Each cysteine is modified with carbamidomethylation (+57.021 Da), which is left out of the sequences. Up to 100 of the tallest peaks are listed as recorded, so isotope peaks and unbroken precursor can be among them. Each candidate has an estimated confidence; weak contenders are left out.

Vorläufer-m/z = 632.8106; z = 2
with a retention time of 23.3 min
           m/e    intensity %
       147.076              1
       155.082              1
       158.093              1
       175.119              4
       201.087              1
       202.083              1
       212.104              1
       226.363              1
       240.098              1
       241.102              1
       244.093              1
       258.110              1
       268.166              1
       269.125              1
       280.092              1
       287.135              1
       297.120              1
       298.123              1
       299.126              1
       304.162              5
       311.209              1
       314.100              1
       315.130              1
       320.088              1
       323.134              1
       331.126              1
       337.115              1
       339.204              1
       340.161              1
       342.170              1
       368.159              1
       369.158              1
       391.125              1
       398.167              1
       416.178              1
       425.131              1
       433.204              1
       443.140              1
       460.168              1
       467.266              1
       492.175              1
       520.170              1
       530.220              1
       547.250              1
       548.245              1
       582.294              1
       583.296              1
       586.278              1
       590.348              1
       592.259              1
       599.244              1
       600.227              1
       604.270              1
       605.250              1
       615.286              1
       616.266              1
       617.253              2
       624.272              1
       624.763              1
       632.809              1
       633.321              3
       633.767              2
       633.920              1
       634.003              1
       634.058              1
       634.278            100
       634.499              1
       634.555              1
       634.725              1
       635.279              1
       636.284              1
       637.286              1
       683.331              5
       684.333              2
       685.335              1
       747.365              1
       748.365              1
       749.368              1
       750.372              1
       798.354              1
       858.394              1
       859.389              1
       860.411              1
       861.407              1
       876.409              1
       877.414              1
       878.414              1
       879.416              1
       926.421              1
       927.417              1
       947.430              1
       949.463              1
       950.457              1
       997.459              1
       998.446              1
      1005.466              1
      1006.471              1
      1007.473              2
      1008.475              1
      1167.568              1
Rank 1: PGLAQDPPGCPR
Confidence: 0.99
Molecular formula: C53H85N17O17S | Monoisotopic mass: 1263.6030 Da | Precursor mass error: +2.9 ppm | Share of listed intensity explained: 13% | Cleavages seen: 8 of 11 | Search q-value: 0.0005 | Observed mass: 1263.607 Da | Order not fixed by the main ion series: P8-P11
Ion assignments: b2 = 155.082, y1-NH3 = 158.093, y1 = 175.119, b3 = 268.166, a4 = 311.209, int. AQD = 315.130, b4 = 339.204, y6 2+ = 342.170, b5 = 467.266, y10-NH3 2+ = 547.250, b6 = 582.294, b6 isotope = 583.296, y5 = 586.278, parent 2+ = 632.809, y6 = 683.331, y6 isotope = 684.333, y6 2nd isotope = 685.335, y7 = 798.354, y8 = 926.421, y8 isotope = 927.417, y9 = 997.459, y11 = 1167.568

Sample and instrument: Taxon: Homo sapiens. Sample conditions: strain: MCF7; material: cells; extract: pan-14-3-3 immunoprecipitation. Protein cleavage by trypsin. MS/MS on Orbitrap Exploris 480, fragmentation by HCD.